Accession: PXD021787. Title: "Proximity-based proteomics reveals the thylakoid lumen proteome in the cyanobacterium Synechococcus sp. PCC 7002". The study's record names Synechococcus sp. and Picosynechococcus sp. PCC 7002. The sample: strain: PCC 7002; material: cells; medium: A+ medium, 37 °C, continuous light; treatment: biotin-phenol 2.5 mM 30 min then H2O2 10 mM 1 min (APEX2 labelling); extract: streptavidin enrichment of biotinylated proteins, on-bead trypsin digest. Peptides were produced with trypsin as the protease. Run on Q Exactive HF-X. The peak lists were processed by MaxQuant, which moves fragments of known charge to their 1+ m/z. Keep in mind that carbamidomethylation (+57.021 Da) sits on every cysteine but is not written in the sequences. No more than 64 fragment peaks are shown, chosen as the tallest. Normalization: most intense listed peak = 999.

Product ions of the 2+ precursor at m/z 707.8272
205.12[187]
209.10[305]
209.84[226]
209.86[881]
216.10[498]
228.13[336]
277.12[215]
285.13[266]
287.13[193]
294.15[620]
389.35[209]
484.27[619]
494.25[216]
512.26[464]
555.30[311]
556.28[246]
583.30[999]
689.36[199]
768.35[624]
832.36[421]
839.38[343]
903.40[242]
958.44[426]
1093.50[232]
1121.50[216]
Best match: GGLFHAPDYYM[Oxidation]K
Probability correct: 90%
Chemical formula: C66H91N15O18S; Calculated mass: 1413.6387 Da; Precursor mass error: +0.8 ppm; Share of listed intensity explained: 66%; Backbone bonds with an ion: 5 of 11; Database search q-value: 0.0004; Source protein: D-fructose 1,6-bisphosphatase class 2/sedoheptulose 1,7-bisphosphatase (SYNPCC7002_A1301, B1XLK5); Neutral mass: 1413.640 Da; Stretches of unproven order: G1-L3, F4-H5, P7-Y9, M11-K12
Fragment ions:
mz,ion
209.10,int HA
228.13,b3+
285.13,int FH
294.15,y2+
484.27,a5+
494.25,b5-H2O+
512.26,b5+
555.30,a6+
556.28,y4-CH4SO+
583.30,b6+
768.35,y6-CH4SO+
832.36,y6+
958.44,b9+
1093.50,a10+
1121.50,b10+